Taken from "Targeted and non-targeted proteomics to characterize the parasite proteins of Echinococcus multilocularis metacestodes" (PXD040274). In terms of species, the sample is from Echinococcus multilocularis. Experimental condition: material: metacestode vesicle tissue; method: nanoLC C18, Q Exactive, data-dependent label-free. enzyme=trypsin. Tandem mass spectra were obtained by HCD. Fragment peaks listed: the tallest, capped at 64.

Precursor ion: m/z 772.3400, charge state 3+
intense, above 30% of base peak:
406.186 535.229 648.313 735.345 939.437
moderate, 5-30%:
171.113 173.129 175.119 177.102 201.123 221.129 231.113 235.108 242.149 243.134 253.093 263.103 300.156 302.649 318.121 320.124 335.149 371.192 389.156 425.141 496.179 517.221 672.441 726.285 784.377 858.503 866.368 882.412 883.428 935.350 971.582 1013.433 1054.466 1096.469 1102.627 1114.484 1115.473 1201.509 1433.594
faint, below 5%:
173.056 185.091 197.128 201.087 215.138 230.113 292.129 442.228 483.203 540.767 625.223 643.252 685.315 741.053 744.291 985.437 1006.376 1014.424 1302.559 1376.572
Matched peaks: y1 = 175.119; y2 = 335.149; y3 = 406.186; y4 = 535.229; y5 = 648.313; y6 = 735.345; y7 = 882.412; y8 = 939.437; y9 = 1054.466; b3 = 242.149; b4 = 371.192; b5 = 442.228; b9 = 866.368; b10 = 1013.433; b11 = 1114.484; b13 = 1376.572; b14 = 1433.594; y2-NH3 = 318.121; y3-NH3 = 389.156; y4-H2O = 517.221; b11-H2O = 1096.469; a10 = 985.437; int(GL) = 171.113; int(GD) = 173.056; int(SI-CO) = 173.129; int(EA) = 201.087; int(SI) = 201.123; int(LE-CO) = 215.138; int(FS) = 235.108; int(LE) = 243.134; int(DH) = 253.093; int(DF) = 263.103; int(GFS) = 292.129; int(GLE) = 300.156; int(FDG) = 320.124; int(GDHD) = 425.141
Candidate sequences:
1) AGLEAGDHDFTFDGFSIEAC[+57.0215]R (confidence 0.99)
Formula: C100H143N27O35S; Calculated mass: 2313.9961 Da; Precursor mass error: +0.9 ppm; Bonds covered: 15 of 20; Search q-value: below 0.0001; Protein: Calpain A (EmuJ_000911200, A0A068Y9K5); Organism: Echinococcus multilocularis; Precursor neutral mass: 2313.998 Da